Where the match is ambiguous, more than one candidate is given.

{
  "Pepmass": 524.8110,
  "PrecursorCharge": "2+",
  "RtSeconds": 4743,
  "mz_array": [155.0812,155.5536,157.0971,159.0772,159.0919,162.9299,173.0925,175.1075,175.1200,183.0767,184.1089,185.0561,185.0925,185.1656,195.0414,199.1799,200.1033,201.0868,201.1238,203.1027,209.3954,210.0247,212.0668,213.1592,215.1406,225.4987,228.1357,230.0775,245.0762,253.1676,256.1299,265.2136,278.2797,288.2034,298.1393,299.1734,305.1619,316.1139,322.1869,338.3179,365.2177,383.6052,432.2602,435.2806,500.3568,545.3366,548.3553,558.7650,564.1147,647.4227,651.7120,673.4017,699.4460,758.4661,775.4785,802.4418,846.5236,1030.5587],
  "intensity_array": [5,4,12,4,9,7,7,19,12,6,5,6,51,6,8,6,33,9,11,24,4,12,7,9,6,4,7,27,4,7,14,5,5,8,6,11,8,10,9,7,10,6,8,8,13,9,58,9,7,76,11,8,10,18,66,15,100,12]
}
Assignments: 155.0812: TA-18 internal; 173.0925: TA internal; 175.1075: a2; 185.0925: b2-18; 185.1656: VL-28 internal; 200.1033: AQ internal; 203.1027: b2; 213.1592: VL internal; 228.1357: QV internal; 256.1299: b3-18; 299.1734: AQV internal; 305.1619: y2-17; 322.1869: y2; 548.3553: y4; 647.4227: y5; 775.4785: y6; 846.5236: y7
Ranked matches:
* TTAQVLIRF	almost certain
Calculated monoisotopic mass: 1047.6077 Da
Precursor error: -0.2 ppm
Cleavages seen: 5 of 8
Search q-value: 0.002
Specificity: one end was not made by the enzyme
Order not shown by the fragments: R8-F9

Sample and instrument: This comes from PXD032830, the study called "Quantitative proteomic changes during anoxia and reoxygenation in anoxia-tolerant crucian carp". Sample details: organism: Carassius carassius. Proteins were cut into peptides with trypsin. The instrument used was Q Exactive.